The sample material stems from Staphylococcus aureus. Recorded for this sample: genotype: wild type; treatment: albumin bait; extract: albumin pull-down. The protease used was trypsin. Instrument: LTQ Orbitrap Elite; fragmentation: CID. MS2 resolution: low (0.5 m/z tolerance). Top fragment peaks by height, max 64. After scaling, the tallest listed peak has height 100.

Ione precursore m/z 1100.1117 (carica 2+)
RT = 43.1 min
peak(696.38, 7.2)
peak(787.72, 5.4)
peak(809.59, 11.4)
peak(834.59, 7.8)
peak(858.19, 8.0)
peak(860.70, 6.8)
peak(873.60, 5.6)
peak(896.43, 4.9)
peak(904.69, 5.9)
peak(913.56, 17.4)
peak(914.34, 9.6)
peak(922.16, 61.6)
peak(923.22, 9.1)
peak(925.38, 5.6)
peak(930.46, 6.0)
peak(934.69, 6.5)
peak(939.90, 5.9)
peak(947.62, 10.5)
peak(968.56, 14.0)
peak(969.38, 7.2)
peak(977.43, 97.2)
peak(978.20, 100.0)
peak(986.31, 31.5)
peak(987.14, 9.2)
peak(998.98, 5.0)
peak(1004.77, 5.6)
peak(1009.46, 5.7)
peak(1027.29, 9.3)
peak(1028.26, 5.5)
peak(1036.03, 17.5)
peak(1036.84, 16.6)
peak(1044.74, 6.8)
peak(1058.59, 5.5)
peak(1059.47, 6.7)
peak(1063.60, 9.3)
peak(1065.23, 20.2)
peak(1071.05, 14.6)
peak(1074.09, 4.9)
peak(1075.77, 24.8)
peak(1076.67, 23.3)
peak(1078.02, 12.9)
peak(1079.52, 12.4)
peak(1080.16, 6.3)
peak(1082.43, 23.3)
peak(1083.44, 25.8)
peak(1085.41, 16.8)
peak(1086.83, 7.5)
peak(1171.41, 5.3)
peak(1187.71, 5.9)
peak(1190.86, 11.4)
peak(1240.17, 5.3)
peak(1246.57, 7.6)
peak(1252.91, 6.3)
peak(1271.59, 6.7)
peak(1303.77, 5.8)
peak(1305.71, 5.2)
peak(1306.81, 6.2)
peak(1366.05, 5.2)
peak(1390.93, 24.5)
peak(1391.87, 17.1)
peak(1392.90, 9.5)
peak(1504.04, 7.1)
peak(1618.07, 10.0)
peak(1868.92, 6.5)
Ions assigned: y7 (834.59) | y8 (947.62) | y9 (1075.77) | y10 (1190.86) | y11 (1303.77) | y12 (1390.93) | y13 (1504.04) | y14 (1618.07) | y15^2 (873.60) | y16^2 (922.16) | y17^2 (986.31) | b6 (696.38) | b8 (896.43) | b11 (1252.91) | b18^2 (1027.29) | y17-18^2 (977.43) | b7 or y14^2 (809.59) | y12+i (1391.87)
Suggested sequence: LDQPQNISIDKINQFLKGK [0.99]
Molecular formula: C98H163N27O30; Mass error: +1.3 ppm; Intensity explained: 40%; Bonds covered: 12 of 18